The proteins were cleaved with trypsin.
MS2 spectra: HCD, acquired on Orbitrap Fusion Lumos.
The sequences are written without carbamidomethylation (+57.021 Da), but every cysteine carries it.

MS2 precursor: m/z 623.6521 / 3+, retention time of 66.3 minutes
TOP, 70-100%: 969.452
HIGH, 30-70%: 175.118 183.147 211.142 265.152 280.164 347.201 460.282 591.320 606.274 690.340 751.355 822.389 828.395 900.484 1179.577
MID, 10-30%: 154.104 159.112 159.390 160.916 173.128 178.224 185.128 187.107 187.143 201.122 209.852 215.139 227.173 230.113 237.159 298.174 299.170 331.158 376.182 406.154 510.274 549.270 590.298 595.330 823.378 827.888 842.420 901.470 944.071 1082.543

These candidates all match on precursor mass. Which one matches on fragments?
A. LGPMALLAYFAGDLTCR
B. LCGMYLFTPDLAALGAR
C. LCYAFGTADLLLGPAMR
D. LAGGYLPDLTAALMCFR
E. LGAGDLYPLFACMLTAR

Pick E, LGAGDLYPLFACMLTAR. b and y ions with a match: 1 for A, 1 for B, 1 for C, 6 for D and 13 for E.

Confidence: very strong
Peak assignments:
y1	175.118
y3	347.201
y4	460.282
y5	591.320
y6	751.355
y6 2+	376.182
y7	822.389
y8	969.452
y9	1082.543
y10	1179.577
y10 2+	590.298
b4	299.170
b7	690.340
b9	900.484
int PL-CO	183.147
int LT-CO	187.143
int PL	211.142
int LT	215.139